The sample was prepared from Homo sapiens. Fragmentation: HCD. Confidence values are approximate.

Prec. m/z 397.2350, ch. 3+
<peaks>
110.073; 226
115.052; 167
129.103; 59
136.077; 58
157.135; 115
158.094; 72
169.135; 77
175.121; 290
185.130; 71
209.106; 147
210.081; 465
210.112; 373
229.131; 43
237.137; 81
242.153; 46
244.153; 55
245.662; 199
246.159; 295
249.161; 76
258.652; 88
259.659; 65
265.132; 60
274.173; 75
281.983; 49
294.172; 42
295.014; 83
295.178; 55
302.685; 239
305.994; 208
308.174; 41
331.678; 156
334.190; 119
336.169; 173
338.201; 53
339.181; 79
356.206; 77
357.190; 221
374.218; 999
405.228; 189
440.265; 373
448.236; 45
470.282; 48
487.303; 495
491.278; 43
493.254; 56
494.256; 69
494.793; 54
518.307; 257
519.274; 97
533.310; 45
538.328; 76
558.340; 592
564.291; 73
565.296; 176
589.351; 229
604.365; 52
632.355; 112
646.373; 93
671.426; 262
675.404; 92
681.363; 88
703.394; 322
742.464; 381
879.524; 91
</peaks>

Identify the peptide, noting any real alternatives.
GGPVHALAIQAR, probability 99%

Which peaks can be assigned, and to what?
H immonium 110.07, b2 115.05, internal-AL-28 157.14, y1-17 158.09, y1 175.12, internal-AL 185.13, internal-HA 209.11, y2-17 229.13, internal-VH 237.14, internal-IQ 242.15, y4^2+ 244.15, y2 246.16, internal-VHA 308.17, internal-PVH 334.19, y3-18 356.21, y3-17 357.19, y3 374.22, internal-PVHA 405.23, y8^2+ 440.27, b5 448.24, y4 487.30, a6 491.28, b6 519.27, y10^2+ 538.33, y5 558.34, internal-PVHALA 589.35, a7 604.37, b7 632.36, y6 671.43, a8 675.40, b8 703.39, y7 742.46, y8 879.52

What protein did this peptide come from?
BolA-like protein 1 (BOLA1, Q9Y3E2), residues 98 to 109.

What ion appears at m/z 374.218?
At m/z 374.218: y3, corresponding to the last 3 residues (QAR), charge 1+.